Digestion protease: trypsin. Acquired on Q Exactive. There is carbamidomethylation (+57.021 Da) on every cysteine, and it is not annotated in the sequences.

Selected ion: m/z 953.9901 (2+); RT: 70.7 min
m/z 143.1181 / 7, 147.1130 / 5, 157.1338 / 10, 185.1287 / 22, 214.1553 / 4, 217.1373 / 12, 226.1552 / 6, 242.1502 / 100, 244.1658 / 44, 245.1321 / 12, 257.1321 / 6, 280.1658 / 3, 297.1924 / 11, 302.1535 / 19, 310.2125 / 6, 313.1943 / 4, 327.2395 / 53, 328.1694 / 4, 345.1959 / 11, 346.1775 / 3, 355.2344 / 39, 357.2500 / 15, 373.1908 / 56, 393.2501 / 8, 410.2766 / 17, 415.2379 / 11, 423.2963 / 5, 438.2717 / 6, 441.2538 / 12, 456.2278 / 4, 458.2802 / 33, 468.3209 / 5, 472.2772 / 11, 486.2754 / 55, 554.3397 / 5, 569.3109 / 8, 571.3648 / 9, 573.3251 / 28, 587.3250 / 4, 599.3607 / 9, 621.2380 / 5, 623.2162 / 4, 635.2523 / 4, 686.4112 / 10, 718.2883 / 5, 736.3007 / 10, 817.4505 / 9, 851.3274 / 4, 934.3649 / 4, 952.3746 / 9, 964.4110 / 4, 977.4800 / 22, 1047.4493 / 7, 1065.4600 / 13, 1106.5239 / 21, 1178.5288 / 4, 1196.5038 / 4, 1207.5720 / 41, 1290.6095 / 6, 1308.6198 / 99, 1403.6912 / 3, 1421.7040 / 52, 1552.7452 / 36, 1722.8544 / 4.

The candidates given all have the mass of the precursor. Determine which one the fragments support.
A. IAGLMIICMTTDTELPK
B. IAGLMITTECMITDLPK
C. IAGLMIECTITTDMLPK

Chosen: B (IAGLMITTECMITDLPK). b and y ions matched to peaks: 13 for A, 19 for B and 12 for C.

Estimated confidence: very high, 99%
Peak annotations:
- y1, 147.1130
- y2, 244.1658
- y3, 357.2500
- y4, 472.2772
- y5, 573.3251
- y6, 686.4112
- y7, 817.4505
- y8, 977.4800
- y9, 1106.5239
- y10, 1207.5720
- y11, 1308.6198
- y12, 1421.7040
- y13, 1552.7452
- y15, 1722.8544
- b2, 185.1287
- b3, 242.1502
- b4, 355.2344
- b5, 486.2754
- b6, 599.3607
- y2-H2O, 226.1552
- y11-H2O, 1290.6095
- y12-H2O, 1403.6912
- a2, 157.1338
- a3, 214.1553
- a4, 327.2395
- a5, 458.2802
- a6, 571.3648
- internal LM-CO, 217.1373
- internal LM, 245.1321
- internal GLM, 302.1535
- internal MIT-H2O, 328.1694
- internal MIT, 346.1775
- internal AGLM, 373.1908
- internal GLMI, 415.2379